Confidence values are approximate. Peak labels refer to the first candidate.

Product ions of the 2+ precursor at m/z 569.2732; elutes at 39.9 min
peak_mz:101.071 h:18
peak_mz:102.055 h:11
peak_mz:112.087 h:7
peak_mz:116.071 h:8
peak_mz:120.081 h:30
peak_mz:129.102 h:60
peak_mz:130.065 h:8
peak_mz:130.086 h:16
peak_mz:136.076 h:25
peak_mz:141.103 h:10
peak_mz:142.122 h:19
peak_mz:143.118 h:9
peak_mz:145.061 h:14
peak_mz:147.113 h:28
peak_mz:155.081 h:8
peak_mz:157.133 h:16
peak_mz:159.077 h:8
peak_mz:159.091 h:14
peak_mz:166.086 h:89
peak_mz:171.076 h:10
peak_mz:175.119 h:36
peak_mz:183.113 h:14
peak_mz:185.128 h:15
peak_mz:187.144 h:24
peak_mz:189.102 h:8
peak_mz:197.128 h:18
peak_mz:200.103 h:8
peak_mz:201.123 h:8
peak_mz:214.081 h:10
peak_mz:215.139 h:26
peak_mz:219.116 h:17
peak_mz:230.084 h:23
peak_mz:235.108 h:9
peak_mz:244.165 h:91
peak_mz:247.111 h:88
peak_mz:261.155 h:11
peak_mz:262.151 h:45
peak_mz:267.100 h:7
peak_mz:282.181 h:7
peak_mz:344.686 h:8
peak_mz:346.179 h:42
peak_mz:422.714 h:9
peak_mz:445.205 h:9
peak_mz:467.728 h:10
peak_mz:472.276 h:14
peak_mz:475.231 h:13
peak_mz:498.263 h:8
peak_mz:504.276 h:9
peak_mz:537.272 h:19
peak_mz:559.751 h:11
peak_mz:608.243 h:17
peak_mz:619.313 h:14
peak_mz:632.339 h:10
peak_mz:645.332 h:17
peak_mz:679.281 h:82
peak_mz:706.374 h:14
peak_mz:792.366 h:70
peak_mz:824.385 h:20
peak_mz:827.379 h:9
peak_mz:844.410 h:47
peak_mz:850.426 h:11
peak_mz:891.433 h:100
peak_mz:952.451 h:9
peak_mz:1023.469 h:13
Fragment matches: 112.087 [imm. R-NH3], 175.119 [y1], 183.113 [b2-CH4SO], 219.116 [a2], 247.111 [b2], 262.151 [y2], 282.181 [b3-CH4SO], 346.179 [b3], 537.272 [parent-CH4SO++], 608.243 [y5], 679.281 [y6], 792.366 [y7], 891.433 [y8]
Candidate peptides:
* VM(+15.99)VIAC(+57.02)ADSR - very strong
Chemical formula: C45H80N14O16S2 | Calculated mass: 1136.5318 Da | Error: +0.0 ppm | Matched intensity: 37% | Bond coverage: 6 of 9 | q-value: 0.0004 | From protein: carbonic anhydrase (AXG93_1865s1160, A0A176WG83) | Location: 179-188 | Organism: Marchantia polymorpha | Residues whose order the peaks leave open: V1-M2, C6-D8

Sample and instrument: Species sampled: Marchantia polymorpha. Recorded for this sample: run type: fraction series; material: thallus with rhizoids; pooled conditions: Tak-1, Tak-2, Mpfer-1, Mpmri-1; extract: strong cation exchange fractionation; fraction: SCX fraction 6. Peptides were produced with trypsin as the protease. Instrument: Q Exactive Plus; fragmentation: HCD.